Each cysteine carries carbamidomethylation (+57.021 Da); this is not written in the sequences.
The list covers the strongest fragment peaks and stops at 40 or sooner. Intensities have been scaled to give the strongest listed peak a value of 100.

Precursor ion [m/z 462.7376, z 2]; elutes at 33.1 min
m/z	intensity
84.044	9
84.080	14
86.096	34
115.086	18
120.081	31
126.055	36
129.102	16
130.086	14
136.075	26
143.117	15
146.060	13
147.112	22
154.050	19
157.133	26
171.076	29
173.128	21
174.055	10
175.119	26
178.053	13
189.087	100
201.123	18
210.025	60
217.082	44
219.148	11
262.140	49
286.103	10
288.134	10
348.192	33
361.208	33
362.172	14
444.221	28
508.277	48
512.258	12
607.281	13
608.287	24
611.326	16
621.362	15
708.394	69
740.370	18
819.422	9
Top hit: SESIFVDK
How sure: 99%
PTMs: none
Theoretical neutral mass: 923.4600 Da
Precursor mass error: +0.7 ppm
Cleavages seen: 6 of 7
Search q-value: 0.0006
Fragment assignments:
84.044	9	immonium E-H2O
84.080	14	immonium K-NH3
86.096	34	immonium L/I
115.086	18	?
120.081	31	immonium F
126.055	36	?
129.102	16	y1-H2O
130.086	14	y1-NH3
136.075	26	?
143.117	15	?
146.060	13	?
147.112	22	y1
154.050	19	?
157.133	26	?
171.076	29	?
173.128	21	SI-CO internal
174.055	10	?
175.119	26	?
178.053	13	?
189.087	100	a2
201.123	18	SI internal
210.025	60	?
217.082	44	b2
219.148	11	?
262.140	49	y2
286.103	10	b3-H2O
288.134	10	?
348.192	33	SIF internal
361.208	33	y3
362.172	14	FVD internal
444.221	28	?
508.277	48	y4
512.258	12	?
607.281	13	?
608.287	24	?
611.326	16	?
621.362	15	y5
708.394	69	y6
740.370	18	?
819.422	9	y7-H2O

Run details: The sample material stems from Lathyrus oleraceus. Recorded for this sample: material: chloroplast membrane fraction; extract: sucrose gradient membrane fraction, in-gel tryptic digest. Protease used: trypsin. The peptides were measured on Orbitrap Eclipse.